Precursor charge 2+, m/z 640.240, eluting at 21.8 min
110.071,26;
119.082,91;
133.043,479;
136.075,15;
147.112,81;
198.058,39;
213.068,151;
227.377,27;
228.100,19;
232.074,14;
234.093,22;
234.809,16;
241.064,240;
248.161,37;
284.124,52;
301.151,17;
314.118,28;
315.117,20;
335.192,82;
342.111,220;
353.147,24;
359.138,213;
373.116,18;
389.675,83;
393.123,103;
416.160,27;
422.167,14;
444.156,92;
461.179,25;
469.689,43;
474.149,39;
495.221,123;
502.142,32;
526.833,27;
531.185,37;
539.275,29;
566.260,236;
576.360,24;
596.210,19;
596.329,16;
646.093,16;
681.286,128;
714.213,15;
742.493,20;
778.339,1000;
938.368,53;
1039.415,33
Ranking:
1. C[Pyro-carbamidomethyl]PTC[Carbamidomethyl]PDAC[Carbamidomethyl]STK [leaning, 75%]
Fragment matches:
110.071,26 <?>;
119.082,91 <?>;
133.043,479 <Imm-C(cam)>;
136.075,15 <?>;
147.112,81 <y1>;
198.058,39 <?>;
213.068,151 <a2>;
227.377,27 <?>;
228.100,19 <?>;
232.074,14 <AC[Carbamidomethyl] internal>;
234.093,22 <?>;
234.809,16 <?>;
241.064,240 <b2>;
248.161,37 <y2>;
284.124,52 <PDA internal>;
301.151,17 <?>;
314.118,28 <a3>;
315.117,20 <?>;
335.192,82 <y3>;
342.111,220 <b3>;
353.147,24 <?>;
359.138,213 <PTC[Carbamidomethyl] internal>;
373.116,18 <C[Carbamidomethyl]PD internal>;
389.675,83 <y7^2+>;
393.123,103 <?>;
416.160,27 <?>;
422.167,14 <?>;
444.156,92 <C[Carbamidomethyl]PDA internal>;
461.179,25 <y8-NH3^2+>;
469.689,43 <y8^2+>;
474.149,39 <a4>;
495.221,123 <y4>;
502.142,32 <b4>;
526.833,27 <?>;
531.185,37 <PDAC[Carbamidomethyl]S internal>;
539.275,29 <?>;
566.260,236 <y5>;
576.360,24 <?>;
596.210,19 <?>;
596.329,16 <?>;
646.093,16 <?>;
681.286,128 <y6>;
714.213,15 <?>;
742.493,20 <?>;
778.339,1000 <y7>;
938.368,53 <y8>;
1039.415,33 <y9>

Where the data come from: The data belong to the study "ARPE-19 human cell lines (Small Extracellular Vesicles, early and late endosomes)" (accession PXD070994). Biological source: Homo sapiens. Experimental condition: strain: ARPE-19; material: small extracellular vesicles. Enzyme used for proteolysis: trypsin. Instrument: Q Exactive HF.